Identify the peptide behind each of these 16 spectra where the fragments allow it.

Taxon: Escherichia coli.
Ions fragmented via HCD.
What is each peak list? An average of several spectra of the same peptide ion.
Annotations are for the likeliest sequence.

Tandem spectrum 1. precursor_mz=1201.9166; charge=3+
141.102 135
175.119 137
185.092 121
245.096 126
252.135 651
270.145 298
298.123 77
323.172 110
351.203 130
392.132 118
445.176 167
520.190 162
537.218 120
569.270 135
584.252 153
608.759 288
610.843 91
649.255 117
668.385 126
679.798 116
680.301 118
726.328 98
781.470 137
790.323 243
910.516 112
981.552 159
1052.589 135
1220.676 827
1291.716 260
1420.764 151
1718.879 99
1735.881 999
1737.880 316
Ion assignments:
175.119 y1
668.385 y6
781.470 y7
910.516 y8
981.552 y9
1052.589 y10
1220.676 y12
610.843 y12^2
1291.716 y13
1420.764 y14
1735.881 y17
790.323 b7
323.172 b4-CH4SO
726.328 b7-CH4SO
185.092 internal-PS
245.096 internal-PM[+15.9949]
252.135 internal-PAT-H2O
270.145 internal-PAT
392.132 internal-PM[+15.9949]M[+15.9949]
445.176 internal-PSME
520.190 internal-PM[+15.9949]M[+15.9949]Q
569.270 internal-PAQSNA
Best hit: AAPM[+15.9949]M[+15.9949]QQPAQSNAAAPATVPSMEAPAAAEISGHIVR
Chance of being right: 90%

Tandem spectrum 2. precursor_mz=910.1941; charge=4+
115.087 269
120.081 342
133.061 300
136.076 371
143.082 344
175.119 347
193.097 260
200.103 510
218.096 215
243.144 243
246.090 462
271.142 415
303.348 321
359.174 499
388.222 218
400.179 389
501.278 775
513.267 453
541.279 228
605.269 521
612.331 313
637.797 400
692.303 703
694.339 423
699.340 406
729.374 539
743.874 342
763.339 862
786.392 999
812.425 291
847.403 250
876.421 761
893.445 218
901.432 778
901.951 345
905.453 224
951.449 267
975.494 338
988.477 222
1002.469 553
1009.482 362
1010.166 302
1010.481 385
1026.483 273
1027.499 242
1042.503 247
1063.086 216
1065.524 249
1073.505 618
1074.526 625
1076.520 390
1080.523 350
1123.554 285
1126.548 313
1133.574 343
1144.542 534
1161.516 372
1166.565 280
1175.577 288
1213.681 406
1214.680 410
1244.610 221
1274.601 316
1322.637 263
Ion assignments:
175.119 y1
605.269 y5
692.303 y6
763.339 y7
876.421 y8
975.494 y9
1009.482 y27^3
1042.503 y28^3
143.082 b2
200.103 b3
271.142 b4
400.179 b5
513.267 b6
612.331 b7
541.279 y5-CH4SO
699.340 y7-CH4SO
812.425 y8-CH4SO
115.087 a2
243.144 a4
120.081 immonium F
Best hit: AAGAELVGMEDLAEQIKKGEM[+15.9949]NFDVVIASPDAM[+15.9949]R
Chance of being right: 45%
Could also be: AAGAELVGM[+15.9949]EDLAEQIKKGEMNFDVVIASPDAM[+15.9949]R, probability 40%
The peaks do not settle the modification site.

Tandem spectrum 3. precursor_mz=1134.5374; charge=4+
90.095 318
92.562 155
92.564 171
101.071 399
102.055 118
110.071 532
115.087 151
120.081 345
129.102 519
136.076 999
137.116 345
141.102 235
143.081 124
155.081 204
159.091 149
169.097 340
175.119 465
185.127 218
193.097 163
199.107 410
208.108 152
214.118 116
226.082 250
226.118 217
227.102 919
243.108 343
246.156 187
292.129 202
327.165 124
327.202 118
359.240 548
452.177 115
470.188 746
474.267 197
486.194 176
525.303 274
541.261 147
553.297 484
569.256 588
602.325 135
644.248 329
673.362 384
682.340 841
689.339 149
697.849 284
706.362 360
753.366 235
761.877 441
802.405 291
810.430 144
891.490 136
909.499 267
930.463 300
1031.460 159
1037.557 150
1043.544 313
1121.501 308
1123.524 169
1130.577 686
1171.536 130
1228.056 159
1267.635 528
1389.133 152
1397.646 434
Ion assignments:
175.119 y1
246.156 y2
359.240 y3
474.267 y4
602.325 y5
673.362 y6
802.405 y7
930.463 y8
1043.544 y9
1130.577 y10
1267.635 y11
143.081 b2
115.087 a2
327.202 internal-LNV
553.297 internal-PELNV
101.071 immonium Q
102.055 immonium E
110.071 immonium H
136.076 immonium Y
Best hit: AAMEDVLKVQDQN[+0.9840]QIPELNVYQC[+57.0215]GTYQMHSLQEAQDIAR
Chance of being right: 50%
Could also be: AAMEDVLKVQDQNQIPELN[+0.9840]VYQC[+57.0215]GTYQMHSLQEAQDIAR, probability 40%
The peaks do not settle the modification site.

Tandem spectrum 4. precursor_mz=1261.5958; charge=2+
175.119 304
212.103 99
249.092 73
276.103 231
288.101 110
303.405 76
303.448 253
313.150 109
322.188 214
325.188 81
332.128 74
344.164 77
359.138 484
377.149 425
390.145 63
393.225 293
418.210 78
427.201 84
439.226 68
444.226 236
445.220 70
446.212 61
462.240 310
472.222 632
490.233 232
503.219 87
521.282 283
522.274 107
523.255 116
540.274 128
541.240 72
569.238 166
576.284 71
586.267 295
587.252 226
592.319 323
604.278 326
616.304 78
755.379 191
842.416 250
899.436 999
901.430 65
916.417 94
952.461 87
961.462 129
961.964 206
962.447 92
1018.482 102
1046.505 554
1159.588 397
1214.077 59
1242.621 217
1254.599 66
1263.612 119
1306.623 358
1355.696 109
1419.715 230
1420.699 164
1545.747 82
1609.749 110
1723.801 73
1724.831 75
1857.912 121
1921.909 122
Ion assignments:
175.119 y1
322.188 y2
393.225 y3
521.282 y4
592.319 y5
755.379 y6
842.416 y7
899.436 y8
1046.505 y9
1159.588 y10
1306.623 y11
1419.715 y12
276.103 b3
377.149 b4
490.233 b5
604.278 b6
1242.621 y11-CH4SO
1355.696 y12-CH4SO
212.103 b3-CH4SO
313.150 b4-CH4SO
359.138 b4-H2O
472.222 b5-H2O
540.274 b6-CH4SO
586.267 b6-H2O
587.252 b6-NH3
462.240 a5
576.284 a6
249.092 internal-M[+15.9949]T
325.188 internal-INP
418.210 internal-AQAF
1420.699 y12 isotope
Best hit: AGM[+15.9949]TINPTN[+0.9840]WLM[+15.9949]LFGSYAQAFR
Chance of being right: 98%

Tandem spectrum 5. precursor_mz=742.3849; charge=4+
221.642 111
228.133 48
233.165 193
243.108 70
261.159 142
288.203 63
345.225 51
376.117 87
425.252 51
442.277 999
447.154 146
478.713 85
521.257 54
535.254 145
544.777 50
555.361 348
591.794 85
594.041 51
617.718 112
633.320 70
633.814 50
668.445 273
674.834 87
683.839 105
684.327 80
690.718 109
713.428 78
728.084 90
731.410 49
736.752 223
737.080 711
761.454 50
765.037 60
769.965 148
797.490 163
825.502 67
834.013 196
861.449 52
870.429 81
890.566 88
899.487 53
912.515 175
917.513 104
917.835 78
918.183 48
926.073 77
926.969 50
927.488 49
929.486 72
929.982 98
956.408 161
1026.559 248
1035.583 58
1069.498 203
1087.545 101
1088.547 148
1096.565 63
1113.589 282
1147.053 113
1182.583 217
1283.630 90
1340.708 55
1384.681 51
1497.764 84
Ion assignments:
345.225 y3
442.277 y4
221.642 y4^2
555.361 y5
668.445 y6
797.490 y7
912.515 y8
1026.559 y9
1113.589 y10
243.108 b3
478.713 b9^2
1069.498 b10
535.254 b10^2
1182.583 b11
591.794 b11^2
1283.630 b12
1384.681 b13
1497.764 b14
425.252 y4-NH3
1096.565 y10-NH3
633.320 b12-H2O^2
683.839 b13-H2O^2
684.327 b13-NH3^2
633.814 b12-H2O^2 isotope
Best hit: AGNDANRQELLTTLQN[+0.9840]LSNDELLPVAR
Chance of being right: 95%

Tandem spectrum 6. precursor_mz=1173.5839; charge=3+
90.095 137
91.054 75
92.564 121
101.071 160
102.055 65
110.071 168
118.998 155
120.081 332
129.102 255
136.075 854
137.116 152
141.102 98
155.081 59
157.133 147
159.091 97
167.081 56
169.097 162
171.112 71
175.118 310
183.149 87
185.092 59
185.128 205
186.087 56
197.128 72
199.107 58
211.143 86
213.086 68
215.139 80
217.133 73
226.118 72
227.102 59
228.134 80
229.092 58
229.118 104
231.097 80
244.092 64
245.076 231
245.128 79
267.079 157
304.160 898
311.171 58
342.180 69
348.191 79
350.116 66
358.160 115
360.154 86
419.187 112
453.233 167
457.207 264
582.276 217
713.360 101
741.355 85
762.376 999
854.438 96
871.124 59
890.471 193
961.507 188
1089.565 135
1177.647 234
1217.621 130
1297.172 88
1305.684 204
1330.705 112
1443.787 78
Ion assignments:
175.118 y1
304.160 y2
419.187 y3
762.376 y6
890.471 y7
961.507 y8
1089.565 y9
1217.621 y10
1330.705 y11
1443.787 y12
1305.684 y23^2
185.128 b2
348.191 b3
1297.172 y23-NH3^2
157.133 a2
171.112 internal-GL
186.087 internal-NA
213.086 internal-TE-H2O
217.133 internal-PF-CO
228.134 internal-LN
229.092 internal-NN
231.097 internal-TE
244.092 internal-EN
245.076 internal-DE
245.128 internal-PF
267.079 internal-YC
342.180 internal-PPF
360.154 internal-PFD
457.207 internal-PPFD
101.071 immonium Q
102.055 immonium E
120.081 immonium F
136.075 immonium Y
Best hit: ALYCTENNPPFDNGLLNAQLLQQAKPFVDER
Chance of being right: 90%

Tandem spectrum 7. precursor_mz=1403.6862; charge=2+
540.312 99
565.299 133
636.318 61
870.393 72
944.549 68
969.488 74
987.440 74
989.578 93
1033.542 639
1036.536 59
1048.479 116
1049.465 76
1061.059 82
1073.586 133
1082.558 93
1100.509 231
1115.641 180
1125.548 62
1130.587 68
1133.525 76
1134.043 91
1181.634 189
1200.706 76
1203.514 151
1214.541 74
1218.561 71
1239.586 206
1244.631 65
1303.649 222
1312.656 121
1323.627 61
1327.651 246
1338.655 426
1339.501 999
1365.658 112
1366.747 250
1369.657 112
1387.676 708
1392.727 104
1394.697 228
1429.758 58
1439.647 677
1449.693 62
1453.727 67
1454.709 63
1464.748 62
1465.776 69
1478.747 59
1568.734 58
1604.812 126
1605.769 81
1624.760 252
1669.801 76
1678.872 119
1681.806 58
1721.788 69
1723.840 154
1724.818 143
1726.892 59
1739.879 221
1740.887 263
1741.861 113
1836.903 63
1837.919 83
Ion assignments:
636.318 y5
870.393 y7
1214.541 y10
1568.734 y13
1724.818 y15
1837.919 y16
1134.043 y19^2
540.312 b5
969.488 b8
1082.558 b9
1181.634 b10
1366.747 b12
1125.548 y19-NH3^2
1394.697 p-H2O^2
Best hit: AKKPDNWEIVGKPQ[+0.9840]SQEAYGC[+57.0215]MLR
Chance of being right: 60%
Could also be: AKKPDNWEIVGKPQSQ[+0.9840]EAYGC[+57.0215]MLR, probability 20%; AKKPDN[+0.9840]WEIVGKPQSQEAYGC[+57.0215]MLR, probability 10%
The peaks do not settle the modification site.

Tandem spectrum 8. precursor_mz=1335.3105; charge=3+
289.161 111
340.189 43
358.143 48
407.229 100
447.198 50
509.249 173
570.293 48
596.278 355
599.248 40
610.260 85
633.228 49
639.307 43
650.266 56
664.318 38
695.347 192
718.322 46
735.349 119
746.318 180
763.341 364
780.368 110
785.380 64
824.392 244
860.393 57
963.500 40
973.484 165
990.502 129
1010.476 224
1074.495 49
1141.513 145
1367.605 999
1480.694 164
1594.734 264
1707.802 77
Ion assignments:
289.161 y2
509.249 y4
596.278 y5
695.347 y6
824.392 y7
1010.476 y8
1141.513 y9
1367.605 y11
1480.694 y12
447.198 b4
610.260 b5
780.368 b7
990.502 b9
650.266 b6-NH3
763.341 b7-NH3
860.393 b8-NH3
973.484 b9-NH3
340.189 internal-LPE
358.143 internal-PEM
Best hit: AFNNYGLPIPTATGGATQSGYLTLN[+0.9840]LPEMWEVSGYNR
Chance of being right: 65%
Could also be: AFNNYGLPIPTATGGATQ[+0.9840]SGYLTLNLPEMWEVSGYNR, probability 20%
The peaks do not settle the modification site.

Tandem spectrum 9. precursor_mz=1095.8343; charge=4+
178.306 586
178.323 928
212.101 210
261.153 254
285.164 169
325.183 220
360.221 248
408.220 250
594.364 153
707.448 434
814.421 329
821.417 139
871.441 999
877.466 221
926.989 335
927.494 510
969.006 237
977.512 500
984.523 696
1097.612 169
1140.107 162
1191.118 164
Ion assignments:
261.153 y2
360.221 y3
814.421 y7
871.441 y8
984.523 y9
1097.612 y10
285.164 b3
594.364 b6
707.448 b7
877.466 b17^2
926.989 b18^2
977.512 b19^2
969.006 b19-NH3^2
212.101 internal-PN
325.183 internal-PNI
927.494 b18^2 isotope
Best hit: AGRPVLISTGDKDMAQLVTPNITLINTM[+15.9949]TNTILGPEEVVNK
Chance of being right: 90%

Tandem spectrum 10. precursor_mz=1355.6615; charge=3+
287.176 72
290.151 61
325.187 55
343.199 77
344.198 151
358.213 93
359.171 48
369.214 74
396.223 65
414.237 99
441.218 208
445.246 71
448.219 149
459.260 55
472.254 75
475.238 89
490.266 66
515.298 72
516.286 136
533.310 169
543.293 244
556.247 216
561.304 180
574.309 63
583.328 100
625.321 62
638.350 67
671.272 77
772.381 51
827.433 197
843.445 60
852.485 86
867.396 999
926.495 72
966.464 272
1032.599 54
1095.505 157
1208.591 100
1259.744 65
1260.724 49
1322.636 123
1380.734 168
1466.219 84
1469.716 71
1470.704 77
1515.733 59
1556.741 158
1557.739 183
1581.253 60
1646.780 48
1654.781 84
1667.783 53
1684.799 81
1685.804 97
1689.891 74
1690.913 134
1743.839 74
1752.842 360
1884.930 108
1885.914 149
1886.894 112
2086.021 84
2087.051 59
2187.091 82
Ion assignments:
441.218 y3
556.247 y4
671.272 y5
867.396 y7
966.464 y8
1095.505 y9
1208.591 y10
1322.636 y11
1469.716 y12
1556.741 y13
1684.799 y14
1884.930 y16
1515.733 y26^2
1581.253 y27^2
1654.781 y28^2
1752.842 y30^2
290.151 b3
448.219 b5
561.304 b6
1667.783 y14-NH3
1743.839 y30-H2O^2
543.293 b6-H2O
533.310 a6
343.199 internal-ATGL
344.198 internal-PVF
369.214 internal-TGLP
475.238 internal-PVFM
574.309 internal-PVFMV
1470.704 y12 isotope
1557.739 y13 isotope
1685.804 y14 isotope
1885.914 y16 isotope
1886.894 y16 2nd isotope
Best hit: AFATGLPVFMVN[+0.9840]TNTWQTSLSLQSFNLEVPVDDHER
Chance of being right: 55%
Could also be: AFATGLPVFMVNTN[+0.9840]TWQTSLSLQSFNLEVPVDDHER, probability 40%
The peaks do not settle the modification site.

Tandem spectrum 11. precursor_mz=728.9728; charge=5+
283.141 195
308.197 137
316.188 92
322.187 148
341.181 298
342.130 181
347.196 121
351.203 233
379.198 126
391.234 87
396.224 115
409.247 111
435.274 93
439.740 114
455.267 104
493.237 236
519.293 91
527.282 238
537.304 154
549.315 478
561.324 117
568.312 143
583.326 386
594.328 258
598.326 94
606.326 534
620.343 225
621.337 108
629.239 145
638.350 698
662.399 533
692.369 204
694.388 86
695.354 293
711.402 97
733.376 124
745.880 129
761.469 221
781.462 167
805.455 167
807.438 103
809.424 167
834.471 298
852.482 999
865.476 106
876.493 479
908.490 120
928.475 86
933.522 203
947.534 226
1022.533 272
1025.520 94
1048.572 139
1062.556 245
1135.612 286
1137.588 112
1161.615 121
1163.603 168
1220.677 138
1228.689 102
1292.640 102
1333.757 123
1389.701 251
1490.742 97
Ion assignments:
322.187 y2
435.274 y3
549.315 y4
662.399 y5
761.469 y6
876.493 y7
947.534 y8
1048.572 y9
1163.603 y10
1292.640 y11
1389.701 y12
695.354 y12^2
1490.742 y13
745.880 y13^2
1137.588 b12
1062.556 b11-H2O
283.141 internal-PNA
342.130 internal-PED
396.224 internal-PNAL
594.328 internal-PNTPAL
629.239 internal-PEDTAD
Best hit: AMPNTPALVNAGMTSVTPNALVTPEDTADVLNIFR
Chance of being right: 90%

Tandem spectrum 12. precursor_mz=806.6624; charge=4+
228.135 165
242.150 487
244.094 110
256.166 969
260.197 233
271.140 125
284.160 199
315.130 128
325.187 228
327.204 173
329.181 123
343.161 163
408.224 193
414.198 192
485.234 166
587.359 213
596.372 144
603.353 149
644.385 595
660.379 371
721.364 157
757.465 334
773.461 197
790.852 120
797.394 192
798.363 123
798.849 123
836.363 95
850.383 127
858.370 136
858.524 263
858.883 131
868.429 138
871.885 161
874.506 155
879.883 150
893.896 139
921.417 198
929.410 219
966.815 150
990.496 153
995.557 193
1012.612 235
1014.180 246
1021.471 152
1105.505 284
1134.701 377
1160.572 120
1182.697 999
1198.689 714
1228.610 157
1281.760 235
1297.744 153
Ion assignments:
260.197 y2
587.359 y5
644.385 y6
757.465 y7
1182.697 y11
1281.760 y12
1228.610 y21^2
256.166 b3
327.204 b4
1021.471 b19^2
244.094 internal-GAD
271.140 internal-AAGA
315.130 internal-AGAD
325.187 internal-PNL
329.181 internal-NLT
343.161 internal-GADV
Best hit: ALAAGADVVHFDVM[+15.9949]DNHYVPNLTIGPMVLK
Chance of being right: 80%
Could also be: ALAAGADVVHFDVMDNHYVPNLTIGPM[+15.9949]VLK, probability 10%
The peaks do not settle the modification site.

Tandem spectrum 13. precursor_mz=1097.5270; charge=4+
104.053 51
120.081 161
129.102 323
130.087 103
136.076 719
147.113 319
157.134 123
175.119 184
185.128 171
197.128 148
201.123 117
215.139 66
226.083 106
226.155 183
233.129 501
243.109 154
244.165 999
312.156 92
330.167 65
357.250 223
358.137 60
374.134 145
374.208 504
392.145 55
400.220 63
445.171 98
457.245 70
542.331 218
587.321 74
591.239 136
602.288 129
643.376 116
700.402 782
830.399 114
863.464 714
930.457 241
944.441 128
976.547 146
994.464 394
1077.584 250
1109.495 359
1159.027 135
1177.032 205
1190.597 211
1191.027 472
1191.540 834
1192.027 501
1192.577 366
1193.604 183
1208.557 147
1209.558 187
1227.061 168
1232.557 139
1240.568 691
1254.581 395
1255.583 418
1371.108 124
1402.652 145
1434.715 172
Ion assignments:
147.113 y1
244.165 y2
357.250 y3
542.331 y5
643.376 y6
700.402 y7
863.464 y8
976.547 y9
1077.584 y10
185.128 b2
400.220 b4
944.441 b16^2
1109.495 b19^2
1191.027 b20^2
1240.568 b21^2
129.102 y1-H2O
130.087 y1-NH3
226.155 y2-H2O
157.134 a2
197.128 internal-VP
201.123 internal-LS
215.139 internal-TL
312.156 internal-DTL-H2O
330.167 internal-DTL
374.208 internal-PYL
104.053 immonium M
120.081 immonium F
136.076 immonium Y
1191.540 b20^2 isotope
1192.027 b20^2 2nd isotope
Best hit: ALSQFM[+15.9949]LDLHTEQHGYSENYVPYLVN[+0.9840]QDTLYGTGQLPK
Chance of being right: 75%
Could also be: ALSQFM[+15.9949]LDLHTEQHGYSEN[+0.9840]YVPYLVNQDTLYGTGQLPK, probability 15%
The peaks do not settle the modification site.

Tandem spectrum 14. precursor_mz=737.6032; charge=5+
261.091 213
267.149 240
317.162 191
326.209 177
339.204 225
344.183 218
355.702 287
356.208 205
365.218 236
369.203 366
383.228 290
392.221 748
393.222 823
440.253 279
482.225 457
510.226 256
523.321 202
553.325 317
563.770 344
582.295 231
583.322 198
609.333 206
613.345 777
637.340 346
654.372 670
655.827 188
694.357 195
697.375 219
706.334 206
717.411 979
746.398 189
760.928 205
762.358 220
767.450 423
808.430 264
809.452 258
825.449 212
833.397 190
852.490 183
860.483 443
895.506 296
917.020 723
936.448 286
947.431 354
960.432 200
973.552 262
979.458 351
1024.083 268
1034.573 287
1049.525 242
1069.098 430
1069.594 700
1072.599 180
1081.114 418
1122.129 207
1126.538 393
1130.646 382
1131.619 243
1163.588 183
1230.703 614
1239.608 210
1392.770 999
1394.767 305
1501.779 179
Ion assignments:
369.203 y3
553.325 y5
654.372 y6
767.450 y7
895.506 y8
1392.770 y13
760.928 y14^2
860.483 y16^2
917.020 y17^2
973.552 y18^2
1024.083 y19^2
936.448 b11
1049.525 b12
1163.588 b13
582.295 b13^2
655.827 b14^2
637.340 y6-NH3
1072.599 y20-H2O^2
1122.129 y21-H2O^2
Best hit: ALGAGAAHSEALNFIVN[+0.9840]TILAQKPELSAQLTAIGHR
Chance of being right: 70%
Could also be: ALGAGAAHSEALN[+0.9840]FIVNTILAQKPELSAQLTAIGHR, probability 20%
The peaks do not settle the modification site.

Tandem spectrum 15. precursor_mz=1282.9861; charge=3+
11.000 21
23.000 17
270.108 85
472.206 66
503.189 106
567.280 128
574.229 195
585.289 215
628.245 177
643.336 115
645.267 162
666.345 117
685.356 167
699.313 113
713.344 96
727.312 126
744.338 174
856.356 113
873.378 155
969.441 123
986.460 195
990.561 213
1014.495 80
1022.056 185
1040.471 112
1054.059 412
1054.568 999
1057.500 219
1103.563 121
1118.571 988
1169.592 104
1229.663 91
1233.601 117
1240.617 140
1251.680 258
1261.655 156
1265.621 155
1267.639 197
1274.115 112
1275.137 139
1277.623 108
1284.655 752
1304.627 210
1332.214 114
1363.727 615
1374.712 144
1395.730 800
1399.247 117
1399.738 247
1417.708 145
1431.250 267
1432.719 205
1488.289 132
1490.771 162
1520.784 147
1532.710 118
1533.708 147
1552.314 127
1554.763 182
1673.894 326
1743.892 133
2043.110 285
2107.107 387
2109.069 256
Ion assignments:
1118.571 y10
1233.601 y11
1304.627 y12
1417.708 y13
1554.763 y14
2107.107 y20
1054.059 y20^2
1395.730 y27^2
1431.250 y28^2
1552.314 y30^2
574.229 b5
645.267 b6
744.338 b7
873.378 b8
986.460 b9
1057.500 b10
2109.069 b21
1054.568 y10-CH4SO
1169.592 y11-CH4SO
1490.771 y14-CH4SO
2043.110 y20-CH4SO
1022.056 y20-CH4SO^2
1363.727 y27-CH4SO^2
1399.247 y28-CH4SO^2
628.245 b6-NH3
727.312 b7-NH3
856.356 b8-NH3
969.441 b9-NH3
1040.471 b10-NH3
1261.655 p-CH4SO^3
270.108 internal-PGD
472.206 internal-PGDTT
503.189 internal-C[+57.0215]LND
585.289 internal-PGDTTL
1399.738 y28-CH4SO^2 isotope
Best hit: AC[+57.0215]LNDAVELAPGDTTLVPTGLAIHIADPSLAAM[+15.9949]M[+15.9949]LPR
Chance of being right: 90%

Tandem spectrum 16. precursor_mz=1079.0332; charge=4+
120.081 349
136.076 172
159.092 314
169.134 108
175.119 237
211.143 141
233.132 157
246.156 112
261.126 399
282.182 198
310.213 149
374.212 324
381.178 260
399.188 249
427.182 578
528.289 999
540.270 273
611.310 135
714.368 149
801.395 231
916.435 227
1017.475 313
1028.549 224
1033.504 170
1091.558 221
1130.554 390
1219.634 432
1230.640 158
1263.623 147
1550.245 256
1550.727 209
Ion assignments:
175.119 y1
246.156 y2
374.212 y3
528.289 y5
714.368 y6
801.395 y7
916.435 y8
1017.475 y9
1130.554 y10
1091.558 b11
1219.634 b12
1263.623 b25^2
211.143 internal-PL
282.182 internal-PAL
120.081 immonium F
159.092 immonium W
Best hit: AGSATRPFFGVQPALVDNEGN[+0.9840]PLEGATEGSLVITDSWPGQAR
Chance of being right: 45%
Could also be: AGSATRPFFGVQPALVDN[+0.9840]EGNPLEGATEGSLVITDSWPGQAR, probability 45%
The peaks do not settle the modification site.